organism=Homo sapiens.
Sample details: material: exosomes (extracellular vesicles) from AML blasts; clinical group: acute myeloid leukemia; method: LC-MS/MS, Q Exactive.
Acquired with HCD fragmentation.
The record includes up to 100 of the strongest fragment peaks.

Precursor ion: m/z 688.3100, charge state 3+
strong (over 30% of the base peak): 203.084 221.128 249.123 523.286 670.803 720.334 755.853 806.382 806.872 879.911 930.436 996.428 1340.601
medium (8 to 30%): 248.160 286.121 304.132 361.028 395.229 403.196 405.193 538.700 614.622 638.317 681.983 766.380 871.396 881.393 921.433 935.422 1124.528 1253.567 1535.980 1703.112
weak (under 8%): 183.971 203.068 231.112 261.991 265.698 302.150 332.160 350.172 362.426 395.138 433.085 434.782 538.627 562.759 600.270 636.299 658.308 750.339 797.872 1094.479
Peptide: AMTFTAVSEKDDQDGAFTK picked at isotope +1 (90%)
Mods: none; Molecular formula: C88H136N22O33S; Calculated monoisotopic mass: 2060.9361 Da; Backbone bonds with an ion: 15 of 18; Residues the ladder does not order: A1-M2, G15-A16, T18-K19
Matched peaks: 203.08 (b2), 221.13 (int(TF-CO)), 231.11 (int(TF-H2O)), 248.16 (y2), 249.12 (int(TF)), 286.12 (b3-H2O), 304.13 (b3), 332.16 (int(TFT-H2O)), 350.17 (int(TFT)), 395.23 (y3), 523.29 (y5), 562.76 (y10++), 638.32 (y6), 670.80 (y12++), 681.98 (precursor-H2O+++), 720.33 (y13++), 755.85 (y14++), 766.38 (y7), 797.87 (y15-NH3++), 806.38 (y15++), 871.40 (y16-NH3++), 879.91 (y16++), 881.39 (y8), 921.43 (y17-H2O++), 930.44 (y17++), 996.43 (y9), 1124.53 (y10), 1253.57 (y11), 1340.60 (y12)